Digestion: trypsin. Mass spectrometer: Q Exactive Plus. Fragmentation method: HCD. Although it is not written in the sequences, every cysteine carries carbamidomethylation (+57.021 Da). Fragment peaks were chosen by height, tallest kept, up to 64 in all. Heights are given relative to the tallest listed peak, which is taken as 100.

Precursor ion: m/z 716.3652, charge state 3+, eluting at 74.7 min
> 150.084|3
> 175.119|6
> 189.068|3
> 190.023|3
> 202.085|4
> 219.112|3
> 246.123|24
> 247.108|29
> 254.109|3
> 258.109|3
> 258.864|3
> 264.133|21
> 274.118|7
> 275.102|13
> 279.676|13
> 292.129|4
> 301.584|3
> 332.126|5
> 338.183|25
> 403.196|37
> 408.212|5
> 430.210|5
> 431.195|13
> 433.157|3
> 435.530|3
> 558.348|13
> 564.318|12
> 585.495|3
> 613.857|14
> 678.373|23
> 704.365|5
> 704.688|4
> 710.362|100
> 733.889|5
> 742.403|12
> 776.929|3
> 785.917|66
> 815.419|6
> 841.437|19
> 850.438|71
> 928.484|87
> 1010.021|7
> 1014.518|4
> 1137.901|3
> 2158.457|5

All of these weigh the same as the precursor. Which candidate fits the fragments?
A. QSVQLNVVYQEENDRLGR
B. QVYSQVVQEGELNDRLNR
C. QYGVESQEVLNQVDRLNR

Selected: C, QYGVESQEVLNQVDRLNR.

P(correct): 99%
Peak annotations: y1 175.119; QE internal 258.109; a2 264.133; b2-18 274.118; b2-17 275.102; y4^2 279.676; b2 292.129; b3-17 332.126; b4-18 430.210; b4-17 431.195; y4 558.348; y9^2 564.318; y10^2 613.857; y11^2 678.373; precursor-18^3 710.362; y12-17^2 733.889; y12^2 742.403; y13^2 785.917; y14-18^2 841.437; y14^2 850.438; y16^2 928.484; y17^2 1010.021